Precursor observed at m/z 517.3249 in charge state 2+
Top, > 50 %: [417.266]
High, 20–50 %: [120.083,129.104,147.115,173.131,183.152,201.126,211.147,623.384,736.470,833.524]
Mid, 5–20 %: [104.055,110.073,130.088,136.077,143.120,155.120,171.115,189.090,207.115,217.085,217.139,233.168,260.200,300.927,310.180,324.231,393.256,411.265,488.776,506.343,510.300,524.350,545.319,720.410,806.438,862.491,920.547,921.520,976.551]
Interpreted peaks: y1 +K at 147.115, y2 +Y at 310.180, y4 +SI at 510.300, y5 +L at 623.384, y6 +L at 736.470, y7 +P at 833.524, y7^2 at 417.266, b2 +LS at 201.126, b4 +PL at 411.265, b5 +L at 524.350, y1-H2O at 129.104, y1-NH3 at 130.088, b4-H2O at 393.256, b5-H2O at 506.343, a2 at 173.131, int PL-CO at 183.152, int PL at 211.147, int PLL at 324.231, Imm-Y at 136.077
Peptide candidates:
- LSPLLSIYK (99%)
Chemical formula: C50H84N10O13
Matched intensity: 70%
Bond coverage: 6 of 8
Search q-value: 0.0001
Organism: Leuconostoc gelidum
Precursor neutral mass: 1032.635 Da

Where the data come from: The digest was prepared with trypsin. Which instrument and fragmentation? Q Exactive HF-X and HCD.